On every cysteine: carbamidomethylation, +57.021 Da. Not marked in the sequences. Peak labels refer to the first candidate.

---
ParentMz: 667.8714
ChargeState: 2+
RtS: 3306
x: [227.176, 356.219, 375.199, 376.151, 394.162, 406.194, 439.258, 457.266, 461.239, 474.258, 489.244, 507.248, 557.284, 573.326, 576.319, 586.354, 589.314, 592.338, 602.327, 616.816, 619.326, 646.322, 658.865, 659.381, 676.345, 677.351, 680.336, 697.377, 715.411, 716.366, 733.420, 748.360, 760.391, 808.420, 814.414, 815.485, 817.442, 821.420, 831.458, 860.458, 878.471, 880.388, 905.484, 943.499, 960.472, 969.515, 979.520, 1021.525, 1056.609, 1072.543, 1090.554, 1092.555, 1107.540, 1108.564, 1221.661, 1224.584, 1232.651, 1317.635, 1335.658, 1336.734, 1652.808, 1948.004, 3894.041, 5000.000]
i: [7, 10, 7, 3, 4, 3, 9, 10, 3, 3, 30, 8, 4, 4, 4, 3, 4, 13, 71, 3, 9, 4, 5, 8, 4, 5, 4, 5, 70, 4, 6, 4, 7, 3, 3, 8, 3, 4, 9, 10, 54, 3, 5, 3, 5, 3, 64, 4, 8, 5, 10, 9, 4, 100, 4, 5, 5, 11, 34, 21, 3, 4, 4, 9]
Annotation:
375.199	y3 +EAR
489.244	y4 +N
602.327	y5 +I
715.411	y6 +I
878.471	y7 +Y
979.520	y8 +T
1108.564	y9 +E
1221.661	y10 +I
227.176	b2 +LI
356.219	b3 +E
457.266	b4 +T
733.420	b6 +YI
860.458	y7-H2O
1090.554	y9-H2O
439.258	b4-H2O
1072.543	b9-NH3
658.865	parent-H2O(2+)
376.151	internal ETY-H2O
394.162	internal ETY
507.248	internal IETY
Proposed peptide: LIETYIINEAR [0.99]
Calculated mass: 1333.7242 Da
Share of listed intensity explained: 65%
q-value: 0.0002
Protein: Mitochondrial ribosomal protein s22 (B2ZF76)
Residues: 294-304
Observed mass: 1333.728 Da
Residues the ladder does not order: E9-R11

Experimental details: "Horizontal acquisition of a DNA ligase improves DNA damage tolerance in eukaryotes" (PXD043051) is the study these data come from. This sample is of Adineta vaga origin. The protease used was trypsin. Recorded on timsTOF Pro.